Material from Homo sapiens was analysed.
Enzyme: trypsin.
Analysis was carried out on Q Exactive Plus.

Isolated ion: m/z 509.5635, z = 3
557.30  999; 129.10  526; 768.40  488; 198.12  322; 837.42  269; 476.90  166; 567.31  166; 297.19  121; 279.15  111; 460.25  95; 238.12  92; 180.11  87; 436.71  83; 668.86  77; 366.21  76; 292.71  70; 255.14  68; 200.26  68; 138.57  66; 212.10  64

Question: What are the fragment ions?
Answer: 557.30 = y5, 768.40 = y7, 198.12 = b2-H3PO4, 837.42 = y8-H3PO4, 476.90 = precursor-H3PO4+++, 567.31 = y11-H3PO4++, 297.19 = internal PAK, 279.15 = y5++, 460.25 = y4, 436.71 = b8-H3PO4++, 366.21 = b4-H3PO4, 255.14 = y2-NH3, 212.10 = internal PN

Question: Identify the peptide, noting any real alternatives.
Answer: KS(+79.97)PAKS(+79.97)PNPSTPR
ID confidence: 0.99

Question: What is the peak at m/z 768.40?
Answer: Peak m/z 768.40 -> y7: the last 7 residues (PNPSTPR), charge 1+.

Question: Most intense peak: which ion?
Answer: The peak at m/z 557.30 comes from y5, that is, the last 5 residues (PSTPR), charge 1+.